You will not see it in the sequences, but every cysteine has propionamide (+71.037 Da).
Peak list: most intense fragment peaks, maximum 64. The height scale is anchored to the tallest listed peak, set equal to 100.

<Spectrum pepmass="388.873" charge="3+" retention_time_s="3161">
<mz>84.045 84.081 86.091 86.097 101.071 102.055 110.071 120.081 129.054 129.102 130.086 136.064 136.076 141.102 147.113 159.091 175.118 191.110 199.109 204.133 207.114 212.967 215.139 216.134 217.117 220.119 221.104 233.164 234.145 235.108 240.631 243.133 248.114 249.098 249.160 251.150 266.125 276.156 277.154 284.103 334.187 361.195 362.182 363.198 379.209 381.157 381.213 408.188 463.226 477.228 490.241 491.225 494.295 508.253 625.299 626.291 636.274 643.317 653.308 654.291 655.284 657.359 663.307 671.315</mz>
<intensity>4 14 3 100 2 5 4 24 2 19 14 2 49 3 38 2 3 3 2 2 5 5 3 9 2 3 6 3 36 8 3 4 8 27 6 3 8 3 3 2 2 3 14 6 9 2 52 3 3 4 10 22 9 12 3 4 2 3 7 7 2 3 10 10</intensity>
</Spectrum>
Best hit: QHLEYIFSK (99%)
PTMs: none | Calculated monoisotopic mass: 1163.5975 Da | Share of listed intensity explained: 87% | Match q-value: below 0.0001 | From protein: Carnosine dipeptidase 1 (CNDP1, F1MWP9) | Location: 392-400 | Precursor neutral mass: 1163.597 Da
Assigned peaks:
86.10 immonium L/I
381.21 y3
136.08 immonium Y
147.11 y1
234.15 y2
249.10 b2-NH3
120.08 immonium F
491.23 b4-NH3
129.10 y1-H2O
362.18 b3-NH3
130.09 y1-NH3
84.08 immonium K-NH3
508.25 b4
490.24 b4-H2O
671.32 b5
494.30 y4
216.13 y2-H2O
379.21 b3
248.11 b2-H2O
266.13 b2
235.11 FS internal
654.29 b5-NH3
653.31 b5-H2O
249.16 YI-CO internal
102.06 immonium E
207.11 FS-CO internal
110.07 immonium H
243.13 LE internal
84.05 immonium E-H2O
191.11 y3++
657.36 y5
215.14 LE-CO internal
277.15 YI internal
251.15 HL internal
361.20 b3-H2O
643.32 a5
101.07 a1
217.12 y2-NH3

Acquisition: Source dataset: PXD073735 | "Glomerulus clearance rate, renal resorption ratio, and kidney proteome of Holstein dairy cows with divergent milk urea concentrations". The sample comes from Bos taurus. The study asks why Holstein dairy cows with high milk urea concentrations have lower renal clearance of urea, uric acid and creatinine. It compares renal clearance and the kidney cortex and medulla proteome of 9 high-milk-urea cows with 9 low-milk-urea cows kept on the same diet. Recorded for this sample: strain: German Holstein; material: kidney cortex and medulla; medium: total mixed ration, 15% crude protein. Proteins were proteolysed with trypsin. Spectra from Q Exactive HF.